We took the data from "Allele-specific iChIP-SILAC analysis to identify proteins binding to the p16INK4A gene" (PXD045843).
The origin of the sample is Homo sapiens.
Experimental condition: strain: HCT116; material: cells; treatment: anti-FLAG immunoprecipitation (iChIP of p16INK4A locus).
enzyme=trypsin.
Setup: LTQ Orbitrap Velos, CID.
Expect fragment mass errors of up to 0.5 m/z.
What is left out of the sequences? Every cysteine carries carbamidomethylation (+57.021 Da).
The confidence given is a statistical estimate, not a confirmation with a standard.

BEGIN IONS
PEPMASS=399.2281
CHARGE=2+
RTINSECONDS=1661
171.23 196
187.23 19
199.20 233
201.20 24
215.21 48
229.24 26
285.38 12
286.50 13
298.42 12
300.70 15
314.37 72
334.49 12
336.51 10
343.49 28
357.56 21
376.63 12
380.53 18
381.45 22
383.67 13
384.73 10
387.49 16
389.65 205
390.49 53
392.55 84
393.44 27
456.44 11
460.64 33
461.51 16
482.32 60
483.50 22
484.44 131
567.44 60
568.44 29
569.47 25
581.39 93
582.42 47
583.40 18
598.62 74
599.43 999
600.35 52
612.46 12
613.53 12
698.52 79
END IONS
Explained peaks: y4 = 484.44, y5 +D = 599.43, y6 +V = 698.52, b2 +VV = 199.20, b3 +D = 314.37, y5-H2O = 581.39, a2 = 171.23, y5 isotope = 600.35
Proposed sequence: VVDPFSK(+6.02)
Chance of being right: 95%
Formula: C31[13C]6H58N8O11 | Monoisotopic mass: 796.4426 Da | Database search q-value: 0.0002 | Protein match: Small ribosomal subunit protein eS1 (RPS3A, P61247) | Position in protein: 21-27 | Taxon: Homo sapiens | Measured neutral mass: 796.442 Da | Residues whose order the peaks leave open: P4-K7